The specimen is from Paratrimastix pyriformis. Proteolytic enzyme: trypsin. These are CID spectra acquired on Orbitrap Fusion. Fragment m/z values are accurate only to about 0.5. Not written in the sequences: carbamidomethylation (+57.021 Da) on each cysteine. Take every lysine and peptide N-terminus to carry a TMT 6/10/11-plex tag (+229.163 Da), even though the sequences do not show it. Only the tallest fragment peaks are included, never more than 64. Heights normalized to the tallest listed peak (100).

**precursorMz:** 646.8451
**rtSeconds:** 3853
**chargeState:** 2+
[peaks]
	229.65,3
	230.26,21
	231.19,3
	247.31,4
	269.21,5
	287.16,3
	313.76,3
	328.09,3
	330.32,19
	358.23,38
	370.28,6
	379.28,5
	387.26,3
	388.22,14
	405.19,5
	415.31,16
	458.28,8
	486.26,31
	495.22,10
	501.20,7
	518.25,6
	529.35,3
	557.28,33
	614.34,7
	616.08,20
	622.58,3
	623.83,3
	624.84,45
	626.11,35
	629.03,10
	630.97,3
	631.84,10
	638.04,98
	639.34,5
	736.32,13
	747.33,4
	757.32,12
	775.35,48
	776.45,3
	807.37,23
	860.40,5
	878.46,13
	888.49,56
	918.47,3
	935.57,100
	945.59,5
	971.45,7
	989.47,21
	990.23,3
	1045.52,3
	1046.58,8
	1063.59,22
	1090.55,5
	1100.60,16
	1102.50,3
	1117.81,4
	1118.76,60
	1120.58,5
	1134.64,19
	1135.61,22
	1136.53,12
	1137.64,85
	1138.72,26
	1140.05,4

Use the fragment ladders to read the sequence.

The precursor sits at m/z 646.8451 with charge 2+, so the neutral mass is 1291.676 Da.

y fragments, read from the C-terminus, starting with one water and one proton (19.018):
y(n) 405.19: +386.17 = an unassigned stretch
y(n) 518.25: +113.06 = L/I
y(n) 736.32: +218.07 = perhaps A + F, or A + M(+15.99), or M + S (order unknown)
y(n) 807.37: +71.05 = A
y(n) 878.46: +71.09 = A
y(n) 935.57: +57.11 = G
Delta mass, final y ion to intact peptide (MH+): 357.11 = Q with the terminal +229.16

b fragments, read from the N-terminus, starting with one proton (1.007):
b1 358.23: +357.22 = Q with the terminal +229.16
b2 415.31: +57.08 = G
b3 486.26: +70.95 = A
b4 557.28: +71.02 = A
b6 775.35: +218.07 = perhaps A + F, or A + M(+15.99), or M + S (order unknown)
b7 888.49: +113.14 = L/I
b8 989.47: +100.98 = T
Whole peptide (MH+, less water) minus the last b ion: 285.20 = perhaps E + R, or V + W (order unknown)

These singly charged ions give only part of the sequence: QGAA[218.07 Da]LT[285.20 Da]. L is written for L/I.

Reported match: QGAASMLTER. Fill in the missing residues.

218.07: SM, 218.073 by calculation
285.20: ER, 285.144 by calculation
Total: 1291.676 Da calculated, 1291.676 Da from the precursor.

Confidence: very high, 99%
Peaks accounted for:
- y3, 405.19
- y4, 518.25
- y6, 736.32
- y7, 807.37
- y8, 878.46
- y9, 935.57
- b1, 358.23
- b2, 415.31
- b3, 486.26
- b4, 557.28
- b6, 775.35
- b7, 888.49
- b8, 989.47
- y2-NH3, 287.16
- y3-NH3, 388.22
- y4-NH3, 501.20
- y8-H2O, 860.40
- y9-NH3, 918.47
- b6-H2O, 757.32
- b8-H2O, 971.45
- b9-H2O, 1100.60
- a1, 330.32
- a3, 458.28
- a4, 529.35
- a9, 1090.55
- precursor-H2O(2+), 638.04
- b6 M+1, 776.45